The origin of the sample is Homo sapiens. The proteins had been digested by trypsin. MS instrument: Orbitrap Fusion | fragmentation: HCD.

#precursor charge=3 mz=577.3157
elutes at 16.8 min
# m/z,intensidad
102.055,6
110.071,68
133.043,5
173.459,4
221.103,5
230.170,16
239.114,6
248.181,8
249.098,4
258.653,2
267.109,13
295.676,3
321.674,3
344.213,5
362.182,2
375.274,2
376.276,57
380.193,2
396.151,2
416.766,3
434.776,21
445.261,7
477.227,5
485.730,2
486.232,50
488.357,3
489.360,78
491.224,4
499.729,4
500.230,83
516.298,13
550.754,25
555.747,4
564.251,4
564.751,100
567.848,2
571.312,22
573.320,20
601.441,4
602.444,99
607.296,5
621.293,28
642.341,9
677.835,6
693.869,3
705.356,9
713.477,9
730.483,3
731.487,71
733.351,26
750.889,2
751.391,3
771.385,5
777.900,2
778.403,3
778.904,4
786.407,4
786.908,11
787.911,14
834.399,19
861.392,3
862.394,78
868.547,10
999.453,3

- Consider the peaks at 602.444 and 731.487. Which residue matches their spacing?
  The separation is 129.043, consistent with glutamate (E) at residue mass 129.043.

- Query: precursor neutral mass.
  With 1.00728 as the proton mass, (m/z − 1.00728) × 3 = 1728.925 Da.

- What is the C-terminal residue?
  K (lysine).

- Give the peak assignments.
  y1 +K[+229.1629] = 376.276; y2 +L = 489.360; y3 +L = 602.444; y4 +E = 731.487; y5 +H = 868.547; y5 2+ = 434.776; y10 2+ = 693.869; b1 +[+229.1629]-N = 344.213; b2 +T = 445.261; b3 +A = 516.298; b4 +G = 573.320; b5 +C[+57.0215] = 733.351; b6 +E = 862.394; b7 +H = 999.453; b7 2+ = 500.230; b8 2+ +E = 564.751; b9 2+ +L = 621.293; b10 2+ +L = 677.835; y4-H2O = 713.477; b7-H2O 2+ = 491.224; b8-H2O 2+ = 555.747; a5 = 705.356; a6 = 834.399; prec-H2O 3+ = 571.312; internal EH-CO = 239.114; internal EH-H2O = 249.098; internal EH = 267.109; internal HEL-H2O = 362.182; internal HEL = 380.193; internal EHE = 396.151; imm. E = 102.055; imm. H = 110.071; imm. C(cam) = 133.043; whole tag = 230.170

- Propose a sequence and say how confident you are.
  [+229.1629]-NTAGC[+57.0215]EHELLK[+229.1629] [secure, 99%]

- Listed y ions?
  y1, y2, y3, y4, y5 and y10.